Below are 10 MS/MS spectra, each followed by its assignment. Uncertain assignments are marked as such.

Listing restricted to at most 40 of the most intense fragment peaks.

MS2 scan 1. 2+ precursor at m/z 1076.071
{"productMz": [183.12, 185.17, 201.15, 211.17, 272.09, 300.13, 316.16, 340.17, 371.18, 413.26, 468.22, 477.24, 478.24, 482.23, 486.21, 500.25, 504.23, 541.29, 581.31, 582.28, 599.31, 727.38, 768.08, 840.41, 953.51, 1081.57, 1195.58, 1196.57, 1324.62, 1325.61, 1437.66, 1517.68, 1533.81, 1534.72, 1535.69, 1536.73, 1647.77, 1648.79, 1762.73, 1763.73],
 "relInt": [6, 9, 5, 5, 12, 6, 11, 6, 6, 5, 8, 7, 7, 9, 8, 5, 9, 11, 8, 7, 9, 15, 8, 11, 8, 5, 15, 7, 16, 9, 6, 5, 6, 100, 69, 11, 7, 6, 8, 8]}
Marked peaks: {"y1": 185.17, "y2": 300.13, "y3": 413.26, "y4": 541.29, "y5": 727.38, "y6": 840.41, "y7": 953.51, "y8": 1081.57, "y9": 1195.58, "y10": 1324.62, "y11": 1437.66, "y12": 1534.72, "y12(2+)": 768.08, "y13": 1647.77, "y14": 1762.73, "b5": 504.23, "y12-NH3": 1517.68, "b3-H2O": 272.09, "b4-H2O": 371.18, "b5-H2O": 486.21, "b6-H2O": 599.31, "y9+i": 1196.57, "y10+i": 1325.61, "y12+i": 1535.69, "y13+i": 1648.79, "y14+i": 1763.73}
Suggested sequence: TSTVDLPIENQLLWQIDR(+10.01)
Certainty: 0.99
Calculated monoisotopic mass: 2150.1247 Da
Backbone bonds with an ion: 14 of 17

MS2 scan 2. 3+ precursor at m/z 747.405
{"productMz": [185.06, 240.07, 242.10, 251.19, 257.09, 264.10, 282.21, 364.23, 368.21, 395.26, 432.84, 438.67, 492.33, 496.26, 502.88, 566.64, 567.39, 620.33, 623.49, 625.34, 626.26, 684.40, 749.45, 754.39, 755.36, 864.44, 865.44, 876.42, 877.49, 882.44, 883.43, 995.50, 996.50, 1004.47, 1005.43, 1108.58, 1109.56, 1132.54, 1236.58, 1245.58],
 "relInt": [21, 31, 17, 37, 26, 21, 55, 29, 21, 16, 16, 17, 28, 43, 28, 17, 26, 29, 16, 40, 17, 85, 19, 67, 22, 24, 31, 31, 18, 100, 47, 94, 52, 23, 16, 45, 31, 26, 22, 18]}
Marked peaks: {"y1": 185.06, "y2": 282.21, "y3": 395.26, "y4": 496.26, "y5": 625.34, "y6": 754.39, "y7": 882.44, "y8": 995.50, "y9": 1108.58, "y10": 1236.58, "b2": 251.19, "b3": 364.23, "b4": 492.33, "b5": 620.33, "b7": 876.42, "b7(2+)": 438.67, "b8": 1004.47, "b8(2+)": 502.88, "b9": 1132.54, "b9(2+)": 566.64, "b10": 1245.58, "b10(2+)": 623.49, "y2-H2O": 264.10, "y7-NH3": 865.44, "y5+i": 626.26, "y6+i": 755.36, "b7+i": 877.49, "y7+i": 883.43, "y8+i": 996.50, "b8+i": 1005.43, "y9+i": 1109.56}
Suggested sequence: IHLQQQQQQLLQEETLPR(+10.01)
Certainty: 0.99
Calculated monoisotopic mass: 2239.1948 Da
Backbone bonds with an ion: 15 of 17

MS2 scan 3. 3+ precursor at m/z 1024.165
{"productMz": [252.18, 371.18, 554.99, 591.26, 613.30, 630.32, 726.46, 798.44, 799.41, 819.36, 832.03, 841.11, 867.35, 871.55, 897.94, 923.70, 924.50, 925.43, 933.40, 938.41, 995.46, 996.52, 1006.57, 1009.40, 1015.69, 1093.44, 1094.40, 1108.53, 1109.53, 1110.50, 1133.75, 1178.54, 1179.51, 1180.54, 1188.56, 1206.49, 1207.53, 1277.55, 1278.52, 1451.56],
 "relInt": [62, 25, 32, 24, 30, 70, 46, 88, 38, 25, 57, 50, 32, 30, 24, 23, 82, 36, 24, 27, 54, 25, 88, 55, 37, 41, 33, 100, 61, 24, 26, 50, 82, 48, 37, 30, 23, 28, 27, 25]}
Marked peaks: no ion series assigned
Suggested sequence: unidentified

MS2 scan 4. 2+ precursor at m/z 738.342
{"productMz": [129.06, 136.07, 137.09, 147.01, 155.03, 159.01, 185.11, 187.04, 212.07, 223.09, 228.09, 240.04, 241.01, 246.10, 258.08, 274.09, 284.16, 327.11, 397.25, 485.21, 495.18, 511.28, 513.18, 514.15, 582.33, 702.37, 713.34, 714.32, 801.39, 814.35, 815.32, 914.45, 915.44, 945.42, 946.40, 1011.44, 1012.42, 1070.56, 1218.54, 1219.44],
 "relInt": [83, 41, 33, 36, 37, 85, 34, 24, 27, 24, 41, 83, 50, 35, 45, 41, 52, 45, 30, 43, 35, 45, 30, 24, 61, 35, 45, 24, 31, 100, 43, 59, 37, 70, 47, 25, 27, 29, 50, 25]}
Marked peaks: {"y1": 155.03, "y2": 284.16, "y3": 397.25, "y4": 511.28, "y5": 582.33, "y6": 713.34, "y7": 814.35, "y8": 945.42, "y10": 1218.54, "b2": 258.08, "b2-H2O": 240.04, "b3-H2O": 327.11, "b4-H2O": 513.18, "Imm-W": 159.01, "y6+i": 714.32, "y7+i": 815.32, "y8+i": 946.40, "y10+i": 1219.44}
Suggested sequence: EQSWMTMANLEK(+8.01)
Certainty: 0.99
Calculated monoisotopic mass: 1474.6676 Da
Backbone bonds with an ion: 9 of 11

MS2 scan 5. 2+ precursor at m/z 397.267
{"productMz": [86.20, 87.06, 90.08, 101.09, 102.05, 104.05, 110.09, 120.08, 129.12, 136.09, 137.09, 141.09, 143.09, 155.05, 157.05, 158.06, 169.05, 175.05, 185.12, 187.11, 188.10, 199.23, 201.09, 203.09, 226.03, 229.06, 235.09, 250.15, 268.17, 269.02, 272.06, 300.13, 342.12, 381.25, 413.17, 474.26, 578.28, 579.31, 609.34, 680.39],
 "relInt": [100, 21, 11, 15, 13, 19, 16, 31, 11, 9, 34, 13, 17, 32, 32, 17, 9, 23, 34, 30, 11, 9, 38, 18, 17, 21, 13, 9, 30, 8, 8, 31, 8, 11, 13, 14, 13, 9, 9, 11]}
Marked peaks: {"y1": 155.05, "y2": 268.17, "y3": 381.25, "y5": 609.34, "y6": 680.39, "b2": 185.12, "b4": 413.17, "y1-H2O": 137.09, "y2-H2O": 250.15, "a2": 157.05}
Suggested sequence: LAEVILK(+8.01)
Certainty: 0.99
Calculated monoisotopic mass: 792.5200 Da
Backbone bonds with an ion: 5 of 6

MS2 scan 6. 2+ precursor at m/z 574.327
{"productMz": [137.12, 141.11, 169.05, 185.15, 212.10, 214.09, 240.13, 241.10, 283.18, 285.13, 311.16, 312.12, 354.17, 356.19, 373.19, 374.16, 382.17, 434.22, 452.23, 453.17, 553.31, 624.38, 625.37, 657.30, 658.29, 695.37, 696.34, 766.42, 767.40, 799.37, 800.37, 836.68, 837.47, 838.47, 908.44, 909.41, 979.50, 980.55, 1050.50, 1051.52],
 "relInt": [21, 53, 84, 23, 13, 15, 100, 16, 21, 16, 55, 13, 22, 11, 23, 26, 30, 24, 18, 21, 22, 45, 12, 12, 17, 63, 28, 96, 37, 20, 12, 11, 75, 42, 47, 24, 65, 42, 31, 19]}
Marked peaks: {"y1": 185.15, "y4": 452.23, "y5": 553.31, "y6": 624.38, "y7": 695.37, "y8": 766.42, "y9": 837.47, "y10": 908.44, "y11": 979.50, "y12": 1050.50, "b2": 169.05, "b3": 240.13, "b4": 311.16, "b5": 382.17, "b6": 453.17, "y4-H2O": 434.22, "a2": 141.11, "a3": 212.10, "a4": 283.18, "a5": 354.17, "y6+i": 625.37, "y8+i": 767.40, "y9+i": 838.47, "y10+i": 909.41, "y11+i": 980.55, "y12+i": 1051.52}
Suggested sequence: PAAAAAAATPAVR(+10.01)
Certainty: 0.99
Calculated monoisotopic mass: 1146.6385 Da
Backbone bonds with an ion: 10 of 12

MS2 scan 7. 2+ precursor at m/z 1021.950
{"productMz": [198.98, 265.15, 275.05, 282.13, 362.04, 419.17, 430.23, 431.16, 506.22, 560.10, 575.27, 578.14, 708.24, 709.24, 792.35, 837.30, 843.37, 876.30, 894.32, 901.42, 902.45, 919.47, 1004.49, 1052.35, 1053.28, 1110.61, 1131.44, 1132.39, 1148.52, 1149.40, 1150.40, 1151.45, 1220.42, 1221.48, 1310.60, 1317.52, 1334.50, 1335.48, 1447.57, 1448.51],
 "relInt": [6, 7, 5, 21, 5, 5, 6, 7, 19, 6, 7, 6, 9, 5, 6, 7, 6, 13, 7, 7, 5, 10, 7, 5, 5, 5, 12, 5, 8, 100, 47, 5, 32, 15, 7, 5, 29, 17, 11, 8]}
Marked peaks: {"y2": 282.13, "y3": 419.17, "y4": 506.22, "y6": 708.24, "y7": 837.30, "y9": 1052.35, "y10": 1149.40, "y10(2+)": 575.27, "y11": 1220.42, "y12": 1334.50, "y13": 1447.57, "b6": 709.24, "b8": 894.32, "y10-H2O": 1131.44, "b2-H2O": 275.05, "b3-H2O": 362.04, "b5-H2O": 578.14, "b8-H2O": 876.30, "y10+i": 1150.40, "y11+i": 1221.48, "y13+i": 1448.51}
Suggested sequence: EYSSELNAPSQESDSHPR(+10.01)
Certainty: 0.99
Calculated monoisotopic mass: 2041.8853 Da
Backbone bonds with an ion: 10 of 17

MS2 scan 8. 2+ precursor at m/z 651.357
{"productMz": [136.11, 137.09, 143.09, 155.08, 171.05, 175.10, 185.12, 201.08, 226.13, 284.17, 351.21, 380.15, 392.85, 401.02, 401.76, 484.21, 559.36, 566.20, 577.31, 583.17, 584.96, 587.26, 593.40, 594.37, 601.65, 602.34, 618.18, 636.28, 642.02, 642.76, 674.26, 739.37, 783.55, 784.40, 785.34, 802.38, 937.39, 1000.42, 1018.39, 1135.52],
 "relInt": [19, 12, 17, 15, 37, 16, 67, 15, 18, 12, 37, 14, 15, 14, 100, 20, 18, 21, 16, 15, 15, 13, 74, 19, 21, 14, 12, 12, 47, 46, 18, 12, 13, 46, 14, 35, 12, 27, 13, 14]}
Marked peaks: {"y1": 185.12, "y2": 351.21, "y4": 577.31, "y6": 802.38, "y6(2+)": 401.76, "y8": 1018.39, "y9(2+)": 566.20, "b2": 171.05, "b3": 284.17, "y6-H2O(2+)": 392.85, "y8-H2O": 1000.42, "a2": 143.09, "b10(2+) or y4-H2O": 559.36, "p-H2O(2+)": 642.02}
Suggested sequence: VALSEPQPER(+10.01)R(+10.01)
Certainty: 0.99
Calculated monoisotopic mass: 1300.7002 Da
Backbone bonds with an ion: 6 of 10

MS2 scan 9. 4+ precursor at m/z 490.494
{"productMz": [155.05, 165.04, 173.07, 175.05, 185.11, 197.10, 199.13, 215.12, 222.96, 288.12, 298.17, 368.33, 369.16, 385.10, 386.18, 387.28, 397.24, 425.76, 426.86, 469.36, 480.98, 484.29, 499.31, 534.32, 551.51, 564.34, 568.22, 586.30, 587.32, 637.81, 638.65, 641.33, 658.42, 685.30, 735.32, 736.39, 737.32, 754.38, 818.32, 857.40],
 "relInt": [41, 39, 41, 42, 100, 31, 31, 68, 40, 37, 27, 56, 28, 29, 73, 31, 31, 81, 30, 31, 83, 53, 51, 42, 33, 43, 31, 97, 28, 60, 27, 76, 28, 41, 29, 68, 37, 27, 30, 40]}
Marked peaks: {"y1": 185.11, "y3": 386.18, "y4": 499.31, "y5": 586.30, "y6": 685.30, "y8": 857.40, "b11(2+)": 637.81, "b11(3+)": 425.76, "y15(3+) or b9(2+)": 551.51, "y5+i": 587.32}
Suggested sequence: FC(+57.02)HR(+10.01)PSGLHGDVSLSNR(+10.01)
Certainty: 0.99
Calculated monoisotopic mass: 1957.9444 Da
Backbone bonds with an ion: 6 of 16

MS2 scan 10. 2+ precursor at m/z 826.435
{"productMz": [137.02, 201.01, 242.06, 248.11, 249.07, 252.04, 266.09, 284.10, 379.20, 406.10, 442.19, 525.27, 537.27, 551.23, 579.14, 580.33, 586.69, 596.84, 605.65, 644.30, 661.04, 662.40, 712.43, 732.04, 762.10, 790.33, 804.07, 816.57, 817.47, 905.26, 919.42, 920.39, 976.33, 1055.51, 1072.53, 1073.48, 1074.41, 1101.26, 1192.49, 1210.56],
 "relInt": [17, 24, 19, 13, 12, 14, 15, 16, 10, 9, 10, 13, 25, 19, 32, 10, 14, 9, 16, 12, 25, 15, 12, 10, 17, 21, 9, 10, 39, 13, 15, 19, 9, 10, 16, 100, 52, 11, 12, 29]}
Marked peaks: {"y2": 284.10, "y4": 525.27, "y6": 790.33, "y7": 905.26, "y8": 976.33, "y9": 1073.48, "y9(2+)": 537.27, "y10": 1210.56, "y10(2+)": 605.65, "y13(2+)": 762.10, "b2": 201.01, "b4": 442.19, "b5": 579.14, "y1-H2O": 137.02, "y2-H2O": 266.09, "y5-NH3": 644.30, "y9-H2O": 1055.51, "y10-H2O(2+)": 596.84, "a5": 551.23, "p-H2O(2+)": 817.47, "b5+i": 580.33, "y9+i": 1074.41}
Suggested sequence: EAIQHPADEK(+8.01)LQEK(+8.01)
Certainty: 0.99
Calculated monoisotopic mass: 1650.8548 Da
Backbone bonds with an ion: 9 of 13

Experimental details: The sample under study is from Homo sapiens. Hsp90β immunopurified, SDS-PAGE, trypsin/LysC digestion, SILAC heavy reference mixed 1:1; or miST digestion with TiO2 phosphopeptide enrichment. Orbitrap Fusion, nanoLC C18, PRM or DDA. Measurements were performed with Orbitrap Fusion as the instrument. The fragment scans are low resolution (about ±0.5 m/z).